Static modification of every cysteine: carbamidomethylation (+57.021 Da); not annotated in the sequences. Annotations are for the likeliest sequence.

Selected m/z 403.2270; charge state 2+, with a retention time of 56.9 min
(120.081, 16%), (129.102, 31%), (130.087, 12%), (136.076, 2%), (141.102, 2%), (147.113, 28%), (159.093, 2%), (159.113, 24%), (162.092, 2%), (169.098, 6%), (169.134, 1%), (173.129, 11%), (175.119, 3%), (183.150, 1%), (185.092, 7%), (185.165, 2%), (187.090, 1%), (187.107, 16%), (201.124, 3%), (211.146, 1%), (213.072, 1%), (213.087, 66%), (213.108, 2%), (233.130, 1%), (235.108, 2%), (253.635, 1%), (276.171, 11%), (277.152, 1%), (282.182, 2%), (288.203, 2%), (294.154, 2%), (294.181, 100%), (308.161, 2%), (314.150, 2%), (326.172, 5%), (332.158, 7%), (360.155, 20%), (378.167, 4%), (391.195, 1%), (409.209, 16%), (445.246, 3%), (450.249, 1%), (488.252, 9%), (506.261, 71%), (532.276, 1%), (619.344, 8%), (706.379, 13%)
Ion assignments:
147.113 → y1
294.181 → y2
409.209 → y3
506.261 → y4
253.635 → y4++
619.344 → y5
706.379 → y6
187.107 → b2
129.102 → y1-H2O
130.087 → y1-NH3
276.171 → y2-H2O
277.152 → y2-NH3
391.195 → y3-H2O
488.252 → y4-H2O
169.098 → b2-H2O
282.182 → b3-H2O
159.113 → a2
173.129 → SL-CO internal
183.150 → LP-CO internal
185.092 → PD-CO internal
201.124 → SL internal
211.146 → LP internal
213.087 → PD internal
326.172 → LPD internal
360.155 → PDF internal
120.081 → F immonium
Suggested sequence: VSLPDFK
Match probability: 0.99
Competing matches: n/a
Modifications: none
Calculated monoisotopic mass: 804.4382 Da
Cleavages seen: 6 of 6
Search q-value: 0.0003
Neutral mass: 804.439 Da
Stretches of unproven order: none

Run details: Peptides were generated by digestion with trypsin. Fragmentation was carried out by HCD, with Q Exactive as the instrument.